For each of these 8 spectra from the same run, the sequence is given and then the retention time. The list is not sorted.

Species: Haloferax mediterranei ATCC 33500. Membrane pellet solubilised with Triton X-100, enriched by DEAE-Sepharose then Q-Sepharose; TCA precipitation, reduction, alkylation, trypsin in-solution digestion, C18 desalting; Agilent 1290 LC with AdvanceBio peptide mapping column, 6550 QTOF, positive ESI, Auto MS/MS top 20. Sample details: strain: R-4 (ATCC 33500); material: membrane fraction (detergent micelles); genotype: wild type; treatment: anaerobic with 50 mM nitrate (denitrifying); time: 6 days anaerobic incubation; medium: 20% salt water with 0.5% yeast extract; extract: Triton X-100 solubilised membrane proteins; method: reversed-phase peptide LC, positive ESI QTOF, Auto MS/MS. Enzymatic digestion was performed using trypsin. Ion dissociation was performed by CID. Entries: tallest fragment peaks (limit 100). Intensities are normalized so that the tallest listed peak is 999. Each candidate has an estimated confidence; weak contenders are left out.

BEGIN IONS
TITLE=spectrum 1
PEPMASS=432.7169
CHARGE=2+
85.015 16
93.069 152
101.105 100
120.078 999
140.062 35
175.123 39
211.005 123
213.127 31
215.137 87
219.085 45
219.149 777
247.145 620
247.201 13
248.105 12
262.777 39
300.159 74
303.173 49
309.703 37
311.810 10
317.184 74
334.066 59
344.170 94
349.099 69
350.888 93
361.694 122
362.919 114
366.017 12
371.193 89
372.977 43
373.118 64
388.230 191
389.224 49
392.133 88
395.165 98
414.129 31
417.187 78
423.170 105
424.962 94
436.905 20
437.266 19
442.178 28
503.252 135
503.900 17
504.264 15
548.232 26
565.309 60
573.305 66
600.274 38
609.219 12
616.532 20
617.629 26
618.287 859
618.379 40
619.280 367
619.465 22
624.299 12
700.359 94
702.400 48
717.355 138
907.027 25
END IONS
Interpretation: FVDDAAAR
Chance of being right: 0.90
Ions assigned: [(120.078, "imm. F"), (618.287, "y6"), (219.149, "a2"), (247.145, "b2"), (619.280, "b6"), (388.230, "y4"), (717.355, "y7"), (503.252, "y5"), (600.274, "y6-H2O"), (548.232, "b5")]
Retention time: 18.5 min

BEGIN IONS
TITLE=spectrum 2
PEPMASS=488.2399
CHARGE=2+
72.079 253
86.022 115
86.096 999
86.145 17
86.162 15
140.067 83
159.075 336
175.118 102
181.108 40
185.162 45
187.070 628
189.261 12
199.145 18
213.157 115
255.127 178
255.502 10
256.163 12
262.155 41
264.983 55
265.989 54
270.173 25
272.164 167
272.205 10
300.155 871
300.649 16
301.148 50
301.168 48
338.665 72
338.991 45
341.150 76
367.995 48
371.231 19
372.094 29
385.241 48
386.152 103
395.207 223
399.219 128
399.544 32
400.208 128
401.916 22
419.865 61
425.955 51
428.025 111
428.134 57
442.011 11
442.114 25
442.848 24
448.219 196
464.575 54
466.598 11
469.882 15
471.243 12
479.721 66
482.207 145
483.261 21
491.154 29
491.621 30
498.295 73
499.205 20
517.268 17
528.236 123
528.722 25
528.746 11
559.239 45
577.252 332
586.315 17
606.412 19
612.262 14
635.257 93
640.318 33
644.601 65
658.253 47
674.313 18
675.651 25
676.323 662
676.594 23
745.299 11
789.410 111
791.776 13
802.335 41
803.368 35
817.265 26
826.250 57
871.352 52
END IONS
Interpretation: DAIVEEGSR
Chance of being right: 0.99
Ions assigned: [(86.096, "imm. L/I"), (300.155, "b3"), (676.323, "y6"), (187.070, "b2"), (159.075, "a2"), (577.252, "y5"), (72.079, "imm. V"), (395.207, "y7++"), (448.219, "y4"), (272.164, "a3"), (399.219, "b4"), (213.157, "internal-IV"), (789.410, "y7"), (175.118, "y1"), (338.665, "y6++"), (479.721, "p-NH3++"), (559.239, "y5-H2O"), (185.162, "internal-IV-CO"), (262.155, "y2"), (471.243, "internal-IVEE")]
Retention time: 18.1 min

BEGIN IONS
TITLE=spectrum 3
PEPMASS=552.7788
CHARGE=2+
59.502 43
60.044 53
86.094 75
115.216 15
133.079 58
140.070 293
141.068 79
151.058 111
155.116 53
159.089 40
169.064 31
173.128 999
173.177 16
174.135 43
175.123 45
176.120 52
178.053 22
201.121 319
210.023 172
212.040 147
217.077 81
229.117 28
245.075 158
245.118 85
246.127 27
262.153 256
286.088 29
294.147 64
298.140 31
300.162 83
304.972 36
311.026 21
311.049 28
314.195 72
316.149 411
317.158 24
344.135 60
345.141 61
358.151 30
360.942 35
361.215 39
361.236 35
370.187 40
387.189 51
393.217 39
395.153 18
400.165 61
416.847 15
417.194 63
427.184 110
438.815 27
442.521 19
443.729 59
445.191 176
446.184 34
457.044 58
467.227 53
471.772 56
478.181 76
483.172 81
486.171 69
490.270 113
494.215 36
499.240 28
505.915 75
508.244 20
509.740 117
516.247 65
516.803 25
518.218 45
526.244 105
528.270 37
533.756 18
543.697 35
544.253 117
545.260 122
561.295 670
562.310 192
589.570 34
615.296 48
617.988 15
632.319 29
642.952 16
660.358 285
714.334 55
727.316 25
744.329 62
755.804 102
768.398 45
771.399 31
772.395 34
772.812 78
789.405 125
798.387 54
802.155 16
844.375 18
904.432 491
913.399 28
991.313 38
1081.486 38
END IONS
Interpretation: SLDEVAEVSR
Chance of being right: 0.99
Ions assigned: [(173.128, "a2"), (561.295, "y5"), (904.432, "y8"), (316.149, "b3"), (201.121, "b2"), (660.358, "y6"), (262.153, "y2"), (445.191, "b4"), (245.075, "internal-DE"), (789.405, "y7"), (544.253, "b5"), (490.270, "y4"), (427.184, "b4-H2O"), (526.244, "b5-H2O"), (86.094, "imm. L/I"), (417.194, "a4"), (744.329, "b7"), (60.044, "a1"), (615.296, "b6"), (361.215, "y3"), (772.395, "y7-NH3"), (298.140, "b3-H2O"), (771.399, "y7-H2O"), (229.117, "internal-LD")]
Retention time: 37.6 min

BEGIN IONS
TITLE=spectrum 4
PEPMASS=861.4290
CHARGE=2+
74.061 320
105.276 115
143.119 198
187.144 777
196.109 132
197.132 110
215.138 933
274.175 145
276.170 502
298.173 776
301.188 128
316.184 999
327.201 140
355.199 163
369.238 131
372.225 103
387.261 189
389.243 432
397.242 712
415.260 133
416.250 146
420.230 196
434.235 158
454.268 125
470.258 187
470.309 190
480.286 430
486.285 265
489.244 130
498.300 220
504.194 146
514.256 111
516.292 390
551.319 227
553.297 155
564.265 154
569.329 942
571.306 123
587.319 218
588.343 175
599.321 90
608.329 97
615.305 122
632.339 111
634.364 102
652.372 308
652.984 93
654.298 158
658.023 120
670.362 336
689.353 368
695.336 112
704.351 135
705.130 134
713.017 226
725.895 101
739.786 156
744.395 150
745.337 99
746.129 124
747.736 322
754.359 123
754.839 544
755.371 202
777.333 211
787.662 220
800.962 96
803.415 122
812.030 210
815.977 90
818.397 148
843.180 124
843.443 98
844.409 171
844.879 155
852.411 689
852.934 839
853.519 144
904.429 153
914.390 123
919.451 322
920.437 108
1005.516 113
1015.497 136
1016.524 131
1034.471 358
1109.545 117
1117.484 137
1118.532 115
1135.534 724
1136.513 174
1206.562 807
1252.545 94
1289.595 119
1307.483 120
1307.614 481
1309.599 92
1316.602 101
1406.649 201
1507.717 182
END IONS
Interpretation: TLTVTATDTEGNELTR
Chance of being right: 0.99
Ions assigned: [(316.184, "b3"), (569.329, "b6-H2O"), (215.138, "b2"), (852.934, "p-NH3++"), (1206.562, "y11"), (187.144, "a2"), (298.173, "b3-H2O"), (1135.534, "y10"), (397.242, "b4-H2O"), (852.411, "p-H2O++"), (276.170, "y2"), (1307.614, "y12"), (389.243, "y3"), (689.353, "y6"), (1034.471, "y9"), (919.451, "y8"), (74.061, "a1"), (498.300, "b5-H2O"), (1406.649, "y13"), (387.261, "a4"), (1507.717, "y14"), (654.298, "y12++"), (818.397, "y7"), (1015.497, "b10-H2O"), (415.260, "b4"), (754.359, "y14++"), (615.305, "y5-NH3"), (803.415, "b8"), (1289.595, "y12-H2O"), (695.336, "y13-NH3++"), (632.339, "y5"), (197.132, "b2-H2O"), (372.225, "y3-NH3"), (1316.602, "b13-NH3")]
Retention time: 47.9 min

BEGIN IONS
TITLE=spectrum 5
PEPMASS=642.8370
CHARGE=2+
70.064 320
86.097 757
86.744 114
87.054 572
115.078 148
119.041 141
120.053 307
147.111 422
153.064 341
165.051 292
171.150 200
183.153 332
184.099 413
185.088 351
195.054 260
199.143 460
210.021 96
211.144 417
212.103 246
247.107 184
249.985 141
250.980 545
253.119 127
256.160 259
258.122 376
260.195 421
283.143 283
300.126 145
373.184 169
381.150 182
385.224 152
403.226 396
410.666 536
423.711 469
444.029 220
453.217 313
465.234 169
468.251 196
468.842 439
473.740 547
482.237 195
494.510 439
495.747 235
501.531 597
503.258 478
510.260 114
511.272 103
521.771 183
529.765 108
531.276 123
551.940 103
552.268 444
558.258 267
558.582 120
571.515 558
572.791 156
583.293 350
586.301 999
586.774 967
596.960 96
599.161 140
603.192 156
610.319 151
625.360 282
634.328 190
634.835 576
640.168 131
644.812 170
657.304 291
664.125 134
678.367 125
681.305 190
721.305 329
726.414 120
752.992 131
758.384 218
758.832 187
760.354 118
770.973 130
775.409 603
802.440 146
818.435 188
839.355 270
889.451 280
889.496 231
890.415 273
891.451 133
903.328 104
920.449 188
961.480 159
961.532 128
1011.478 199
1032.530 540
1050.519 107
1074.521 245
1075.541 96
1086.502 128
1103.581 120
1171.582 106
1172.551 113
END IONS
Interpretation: IPNANPFQQGAK
Chance of being right: 0.99
Ions assigned: [(586.301, "y11++"), (86.097, "imm. L/I"), (775.409, "y7"), (87.054, "imm. N"), (147.111, "y1"), (211.144, "b2"), (403.226, "y4"), (183.153, "a2"), (70.064, "imm. P"), (889.451, "y8"), (1074.521, "y10"), (758.384, "y7-NH3"), (634.328, "p-NH3++"), (373.184, "internal-PFQ"), (678.367, "y6"), (510.260, "b5"), (1050.519, "b10-NH3"), (1171.582, "y11")]
Retention time: 45.2 min

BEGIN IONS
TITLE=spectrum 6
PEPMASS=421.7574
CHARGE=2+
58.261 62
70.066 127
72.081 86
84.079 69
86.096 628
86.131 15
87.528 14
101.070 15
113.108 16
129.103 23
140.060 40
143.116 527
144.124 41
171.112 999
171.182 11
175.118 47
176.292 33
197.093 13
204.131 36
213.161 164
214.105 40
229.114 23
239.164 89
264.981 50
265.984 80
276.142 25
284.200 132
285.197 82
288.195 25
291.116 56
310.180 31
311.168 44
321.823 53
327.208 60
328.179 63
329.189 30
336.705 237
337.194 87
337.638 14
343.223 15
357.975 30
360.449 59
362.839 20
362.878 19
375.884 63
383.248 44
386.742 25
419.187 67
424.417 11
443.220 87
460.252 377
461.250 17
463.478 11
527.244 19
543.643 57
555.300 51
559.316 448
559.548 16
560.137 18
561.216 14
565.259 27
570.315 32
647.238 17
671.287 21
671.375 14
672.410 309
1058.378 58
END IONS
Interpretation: AVIVDAVR
Chance of being right: 0.90
Ions assigned: [(171.112, "b2"), (86.096, "imm. L/I"), (143.116, "a2"), (559.316, "y5"), (460.252, "y4"), (672.410, "y6"), (336.705, "y6++"), (213.161, "internal-VI"), (284.200, "b3"), (443.220, "y4-NH3"), (72.081, "imm. V"), (175.118, "y1")]
Retention time: 38.3 min

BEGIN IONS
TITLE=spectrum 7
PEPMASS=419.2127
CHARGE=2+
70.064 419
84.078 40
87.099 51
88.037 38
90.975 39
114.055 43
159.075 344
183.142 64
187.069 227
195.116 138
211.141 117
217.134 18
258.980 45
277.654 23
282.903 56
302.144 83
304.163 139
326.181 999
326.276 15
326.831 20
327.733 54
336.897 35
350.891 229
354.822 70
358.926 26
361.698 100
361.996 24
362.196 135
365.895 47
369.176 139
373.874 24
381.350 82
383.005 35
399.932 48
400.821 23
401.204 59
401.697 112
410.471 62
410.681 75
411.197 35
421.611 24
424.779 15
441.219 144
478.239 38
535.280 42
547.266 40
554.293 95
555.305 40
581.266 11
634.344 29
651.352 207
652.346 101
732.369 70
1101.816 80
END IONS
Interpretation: DAPLHER
Chance of being right: 0.95
Ions assigned: [(326.181, "y5++"), (70.064, "imm. P"), (159.075, "a2"), (187.069, "b2"), (651.352, "y5"), (441.219, "y3"), (304.163, "y2"), (211.141, "internal-PL"), (361.698, "y6++"), (554.293, "y4"), (277.654, "y4++")]
Retention time: 9.3 min

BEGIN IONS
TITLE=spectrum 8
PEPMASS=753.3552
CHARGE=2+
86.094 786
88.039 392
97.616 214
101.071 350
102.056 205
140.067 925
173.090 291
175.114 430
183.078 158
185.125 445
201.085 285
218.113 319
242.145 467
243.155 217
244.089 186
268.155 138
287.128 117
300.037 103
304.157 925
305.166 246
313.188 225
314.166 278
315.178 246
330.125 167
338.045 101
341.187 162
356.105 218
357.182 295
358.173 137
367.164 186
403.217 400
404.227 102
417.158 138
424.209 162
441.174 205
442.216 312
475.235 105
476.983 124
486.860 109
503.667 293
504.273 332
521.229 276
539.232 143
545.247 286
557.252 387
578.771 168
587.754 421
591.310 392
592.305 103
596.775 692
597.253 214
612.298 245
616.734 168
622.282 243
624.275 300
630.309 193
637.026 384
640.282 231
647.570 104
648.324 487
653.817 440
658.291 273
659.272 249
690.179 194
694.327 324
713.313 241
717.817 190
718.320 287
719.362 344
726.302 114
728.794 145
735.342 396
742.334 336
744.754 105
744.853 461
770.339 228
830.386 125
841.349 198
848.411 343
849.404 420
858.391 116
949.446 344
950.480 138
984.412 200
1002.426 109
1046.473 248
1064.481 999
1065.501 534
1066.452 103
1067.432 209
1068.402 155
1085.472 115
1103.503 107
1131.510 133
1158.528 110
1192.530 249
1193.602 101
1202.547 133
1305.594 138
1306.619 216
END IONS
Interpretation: EALQDTEAGSTVER
Chance of being right: 0.99
Ions assigned: [(1064.481, "y10"), (304.157, "y2"), (86.094, "imm. L/I"), (596.775, "y11++"), (648.324, "y6"), (744.853, "p-NH3++"), (587.754, "y11-H2O++"), (591.310, "y5"), (88.039, "imm. D"), (557.252, "b5"), (101.071, "imm. Q"), (949.446, "y9"), (719.362, "y7"), (848.411, "y8"), (504.273, "y4"), (173.090, "a2"), (201.085, "b2"), (314.166, "b3"), (658.291, "b6"), (1192.530, "y11"), (1046.473, "y10-H2O"), (640.282, "b6-H2O"), (102.056, "a1"), (984.412, "b10-H2O"), (841.349, "b8-NH3"), (630.309, "y6-H2O"), (424.209, "b4-H2O"), (183.078, "b2-H2O"), (539.232, "b5-H2O"), (417.158, "internal-DTEA"), (1305.594, "y12"), (1202.547, "b12"), (830.386, "y8-H2O"), (287.128, "y2-NH3"), (858.391, "b8"), (1085.472, "b11-H2O"), (1002.426, "b10"), (1103.503, "b11"), (475.235, "y9++")]
Retention time: 28.9 min